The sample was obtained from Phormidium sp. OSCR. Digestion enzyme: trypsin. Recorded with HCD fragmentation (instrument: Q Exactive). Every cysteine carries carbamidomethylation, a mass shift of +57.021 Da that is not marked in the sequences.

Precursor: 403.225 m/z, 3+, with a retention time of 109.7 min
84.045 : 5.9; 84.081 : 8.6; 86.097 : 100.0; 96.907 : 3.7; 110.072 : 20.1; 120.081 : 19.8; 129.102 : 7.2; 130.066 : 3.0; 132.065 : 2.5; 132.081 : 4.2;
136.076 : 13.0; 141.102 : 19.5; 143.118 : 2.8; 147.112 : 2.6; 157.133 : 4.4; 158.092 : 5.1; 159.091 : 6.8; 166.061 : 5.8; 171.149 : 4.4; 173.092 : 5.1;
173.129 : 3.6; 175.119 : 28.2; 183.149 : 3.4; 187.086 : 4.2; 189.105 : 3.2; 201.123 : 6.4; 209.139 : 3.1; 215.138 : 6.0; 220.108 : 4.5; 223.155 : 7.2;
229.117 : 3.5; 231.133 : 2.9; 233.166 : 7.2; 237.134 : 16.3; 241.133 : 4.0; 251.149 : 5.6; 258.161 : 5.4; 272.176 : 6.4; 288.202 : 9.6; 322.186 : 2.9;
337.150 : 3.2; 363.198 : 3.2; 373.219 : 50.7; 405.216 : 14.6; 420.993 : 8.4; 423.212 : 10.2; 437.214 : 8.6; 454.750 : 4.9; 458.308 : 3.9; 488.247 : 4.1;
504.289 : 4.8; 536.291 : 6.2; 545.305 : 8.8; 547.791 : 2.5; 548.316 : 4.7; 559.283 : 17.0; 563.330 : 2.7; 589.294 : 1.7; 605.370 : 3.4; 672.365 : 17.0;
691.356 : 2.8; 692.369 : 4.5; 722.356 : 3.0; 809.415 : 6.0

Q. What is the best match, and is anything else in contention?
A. LWVHIADPTR
Conf.: 0.99

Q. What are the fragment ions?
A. [(86.097, "imm. L/I"), (110.072, "imm. H"), (158.092, "y1-NH3"), (159.091, "imm. W"), (175.119, "y1"), (209.139, "internal VH-CO"), (223.155, "internal HI-CO"), (237.134, "internal VH"), (251.149, "internal HI"), (272.176, "a2"), (322.186, "internal HIA"), (373.219, "y3"), (405.216, "y7^2"), (423.212, "internal WVH"), (437.214, "internal HIAD"), (454.750, "y8^2"), (488.247, "y4"), (536.291, "b4"), (547.791, "y9^2"), (559.283, "y5"), (672.365, "y6")]

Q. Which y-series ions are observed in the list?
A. y1, y3, y4, y5, y6, y7, y8 and y9.

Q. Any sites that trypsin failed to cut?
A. None were missed.